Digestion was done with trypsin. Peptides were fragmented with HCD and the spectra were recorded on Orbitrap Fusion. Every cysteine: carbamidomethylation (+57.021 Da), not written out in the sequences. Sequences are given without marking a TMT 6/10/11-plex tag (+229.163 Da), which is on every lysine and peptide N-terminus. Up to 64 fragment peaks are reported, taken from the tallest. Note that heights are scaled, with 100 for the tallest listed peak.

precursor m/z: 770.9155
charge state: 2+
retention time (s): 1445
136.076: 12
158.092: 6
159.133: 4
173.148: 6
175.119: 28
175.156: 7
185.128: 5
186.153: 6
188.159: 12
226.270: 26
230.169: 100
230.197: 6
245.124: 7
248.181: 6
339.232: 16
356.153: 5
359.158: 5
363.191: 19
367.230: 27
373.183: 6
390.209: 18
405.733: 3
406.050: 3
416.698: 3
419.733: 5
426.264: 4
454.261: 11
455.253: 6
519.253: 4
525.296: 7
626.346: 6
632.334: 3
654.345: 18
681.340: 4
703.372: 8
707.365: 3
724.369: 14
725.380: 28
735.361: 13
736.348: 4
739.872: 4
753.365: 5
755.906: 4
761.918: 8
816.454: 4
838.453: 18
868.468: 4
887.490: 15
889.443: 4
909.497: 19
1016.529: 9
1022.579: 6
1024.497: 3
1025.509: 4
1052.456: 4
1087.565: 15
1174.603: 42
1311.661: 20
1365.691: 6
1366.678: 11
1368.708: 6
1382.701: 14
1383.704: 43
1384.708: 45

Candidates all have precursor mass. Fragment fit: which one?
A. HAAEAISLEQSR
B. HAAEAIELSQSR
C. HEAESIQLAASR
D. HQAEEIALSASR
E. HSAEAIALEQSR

The answer is E. Matches among the b and y ions: 9 for A, 4 for B, 3 for C, 3 for D and 20 for E.

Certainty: 0.99
Interpreted peaks:
y1: 175.12
y3: 390.21
y4: 519.25
y5: 632.33
y6: 703.37
y7: 816.45
y8: 887.49
y9: 1016.53
y10: 1087.57
y11: 1174.60
b1: 367.23
b2: 454.26
b3: 525.30
b4: 654.35
b5: 725.38
b6: 838.45
b6++: 419.73
b7: 909.50
b7++: 455.25
b8: 1022.58
y1-NH3: 158.09
y2-NH3: 245.12
y3-NH3: 373.18
b5-H2O: 707.37
a1: 339.23
a2: 426.26
a4: 626.35
precursor-H2O++: 761.92
internal AI: 185.13
internal SAEA: 359.16
whole tag: 230.17